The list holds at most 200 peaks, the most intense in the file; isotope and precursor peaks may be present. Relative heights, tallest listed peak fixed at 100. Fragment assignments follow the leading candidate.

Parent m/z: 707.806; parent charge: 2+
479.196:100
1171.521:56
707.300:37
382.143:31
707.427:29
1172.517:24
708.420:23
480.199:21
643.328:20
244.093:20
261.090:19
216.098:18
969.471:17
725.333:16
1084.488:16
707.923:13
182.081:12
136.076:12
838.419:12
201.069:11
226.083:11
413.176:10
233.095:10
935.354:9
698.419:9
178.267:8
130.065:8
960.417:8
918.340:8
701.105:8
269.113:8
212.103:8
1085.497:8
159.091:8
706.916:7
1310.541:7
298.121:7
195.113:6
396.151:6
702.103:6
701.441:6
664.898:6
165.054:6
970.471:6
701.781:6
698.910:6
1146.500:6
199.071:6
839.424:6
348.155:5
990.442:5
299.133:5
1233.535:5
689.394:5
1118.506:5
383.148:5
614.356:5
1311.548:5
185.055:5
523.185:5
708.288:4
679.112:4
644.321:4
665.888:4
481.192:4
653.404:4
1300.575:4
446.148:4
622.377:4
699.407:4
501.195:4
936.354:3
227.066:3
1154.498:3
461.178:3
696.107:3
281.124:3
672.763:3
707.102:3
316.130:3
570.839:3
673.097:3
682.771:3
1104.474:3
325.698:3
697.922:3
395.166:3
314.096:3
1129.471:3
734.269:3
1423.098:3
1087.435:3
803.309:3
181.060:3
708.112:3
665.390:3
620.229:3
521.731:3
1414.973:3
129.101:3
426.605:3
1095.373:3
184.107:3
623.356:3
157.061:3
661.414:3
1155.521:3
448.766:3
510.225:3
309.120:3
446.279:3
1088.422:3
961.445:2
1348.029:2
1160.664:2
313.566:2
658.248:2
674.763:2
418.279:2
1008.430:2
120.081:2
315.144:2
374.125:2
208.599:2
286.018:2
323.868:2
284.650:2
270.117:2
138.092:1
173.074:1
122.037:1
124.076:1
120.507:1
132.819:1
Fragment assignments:
ion	m/z
immonium Y	136.076
immonium W	159.091
y1	182.081
a2	216.098
b2-H2O	226.083
b2-NH3	227.066
b2	244.093
y2	269.113
y2 iso1	270.117
b3-NH3	314.096
b4	446.148
y5	725.333
y6	838.419
y6 iso1	839.424
b8	960.417
y7	969.471
y7 iso1	970.471
y8	1084.488
y8 iso1	1085.497
a9	1118.506
b9-NH3	1129.471
b9	1146.500
y9-NH3	1154.498
y9	1171.521
y9 iso1	1172.517
b10	1233.535
y10	1300.575
Suggested sequence: NESDMIRNWSY
Conf.: 99%
PTMs: none; Calculated monoisotopic mass: 1413.5983 Da; Share of listed intensity explained: 30%; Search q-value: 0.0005; Taxon: Homo sapiens; Neutral mass: 1413.597 Da

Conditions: Sample species: Homo sapiens. These peptides were analyzed without prior protease digestion. Fragmentation was carried out by HCD.